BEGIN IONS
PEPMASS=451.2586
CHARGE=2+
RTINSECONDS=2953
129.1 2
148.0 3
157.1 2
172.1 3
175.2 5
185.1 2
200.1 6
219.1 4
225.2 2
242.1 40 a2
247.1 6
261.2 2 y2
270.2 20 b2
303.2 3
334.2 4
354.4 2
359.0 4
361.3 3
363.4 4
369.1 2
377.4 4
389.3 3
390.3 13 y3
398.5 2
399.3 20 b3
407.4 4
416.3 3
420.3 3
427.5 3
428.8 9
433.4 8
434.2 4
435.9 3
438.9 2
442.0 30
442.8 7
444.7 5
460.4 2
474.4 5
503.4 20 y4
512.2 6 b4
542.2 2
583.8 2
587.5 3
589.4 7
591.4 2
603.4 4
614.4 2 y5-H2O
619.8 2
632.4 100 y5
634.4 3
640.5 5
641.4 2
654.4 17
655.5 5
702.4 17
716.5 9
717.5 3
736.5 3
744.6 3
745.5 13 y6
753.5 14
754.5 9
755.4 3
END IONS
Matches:
- RIELENK (0.99)
Molecular formula: C38H68N12O13 | Calculated monoisotopic mass: 900.5029 Da | Share of listed intensity explained: 47% | Bonds covered: 5 of 6 | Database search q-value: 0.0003 | Order not shown by the fragments: N6-K7

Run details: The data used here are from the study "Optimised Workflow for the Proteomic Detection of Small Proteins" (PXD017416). Material from Bacillus subtilis subsp. subtilis str. 168 was analysed. It compares small protein enrichment on small-pore solid phase material, alternative proteases to trypsin (Lys-C, Arg-C, chymotrypsin) and a proteogenomic search database, and applies the protocol to cells grown under 14 conditions. Recorded for this sample: strain: 168 trp+; material: cells; extract: trypsin digest; method: LTQ Orbitrap Elite, CID. Digestion enzyme: trypsin. Fragmentation mode: CID. Fragment masses are of low resolution, good to about 0.5 m/z.